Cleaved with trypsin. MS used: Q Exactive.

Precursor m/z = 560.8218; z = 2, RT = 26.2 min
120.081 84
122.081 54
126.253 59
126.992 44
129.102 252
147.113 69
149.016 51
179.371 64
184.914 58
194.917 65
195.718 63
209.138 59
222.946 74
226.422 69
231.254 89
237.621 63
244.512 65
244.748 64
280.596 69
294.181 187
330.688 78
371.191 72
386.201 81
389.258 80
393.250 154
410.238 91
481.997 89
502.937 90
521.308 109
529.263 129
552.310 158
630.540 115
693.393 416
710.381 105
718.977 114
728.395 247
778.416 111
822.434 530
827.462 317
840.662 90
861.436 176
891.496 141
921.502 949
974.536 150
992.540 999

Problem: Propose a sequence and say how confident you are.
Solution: {"KAVEATQVFK": "near certain, 99%"}

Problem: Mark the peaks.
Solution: 120.081 immonium F | 129.102 y1-H2O | 147.113 y1 | 294.181 y2 | 371.191 int. AVEA | 393.250 y3 | 410.238 b4-H2O | 521.308 y4 | 552.310 p-NH3 2+ | 693.393 y6 | 710.381 b7-H2O | 728.395 b7 | 822.434 y7 | 827.462 b8 | 921.502 y8 | 974.536 b9 | 992.540 y9